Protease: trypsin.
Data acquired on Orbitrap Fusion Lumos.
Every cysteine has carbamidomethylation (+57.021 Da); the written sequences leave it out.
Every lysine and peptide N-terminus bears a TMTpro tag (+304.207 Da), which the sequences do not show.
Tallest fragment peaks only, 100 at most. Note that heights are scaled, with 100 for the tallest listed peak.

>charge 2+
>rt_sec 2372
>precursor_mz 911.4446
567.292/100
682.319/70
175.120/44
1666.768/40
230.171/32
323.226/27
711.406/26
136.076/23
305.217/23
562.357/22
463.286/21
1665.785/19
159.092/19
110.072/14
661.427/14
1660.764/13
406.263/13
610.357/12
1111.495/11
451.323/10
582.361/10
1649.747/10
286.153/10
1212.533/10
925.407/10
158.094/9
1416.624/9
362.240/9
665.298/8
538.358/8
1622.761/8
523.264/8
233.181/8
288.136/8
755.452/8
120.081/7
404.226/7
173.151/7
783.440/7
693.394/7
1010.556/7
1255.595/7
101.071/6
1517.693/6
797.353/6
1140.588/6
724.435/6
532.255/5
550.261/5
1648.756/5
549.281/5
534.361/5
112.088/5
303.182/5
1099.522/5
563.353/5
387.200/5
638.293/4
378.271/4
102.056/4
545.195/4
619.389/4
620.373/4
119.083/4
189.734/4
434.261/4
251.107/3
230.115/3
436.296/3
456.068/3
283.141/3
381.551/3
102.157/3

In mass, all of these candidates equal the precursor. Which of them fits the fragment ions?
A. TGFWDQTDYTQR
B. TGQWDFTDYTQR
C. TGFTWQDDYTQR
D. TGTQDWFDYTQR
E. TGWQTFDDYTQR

C, sequence TGFTWQDDYTQR.

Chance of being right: 0.99
Interpreted peaks: 567.292 y4; 682.319 y5; 175.120 y1; 711.406 b4; 136.076 immonium Y; 305.217 whole tag; 463.286 b2; 159.092 immonium W; 406.263 b1; 610.357 b3; 1111.495 y8; 582.361 a3; 286.153 y2-NH3; 1212.533 y9; 925.407 y7; 158.094 y1-NH3; 1416.624 y11; 665.298 y5-NH3; 288.136 TW internal; 120.081 immonium F; 404.226 y3; 693.394 b4-H2O; 1255.595 b8; 101.071 immonium Q; 797.353 y6; 1140.588 b7; 550.261 y4-NH3; 549.281 y4-H2O; 112.088 immonium R-NH3; 303.182 y2; 387.200 y3-NH3; 378.271 a1; 230.115 TQ internal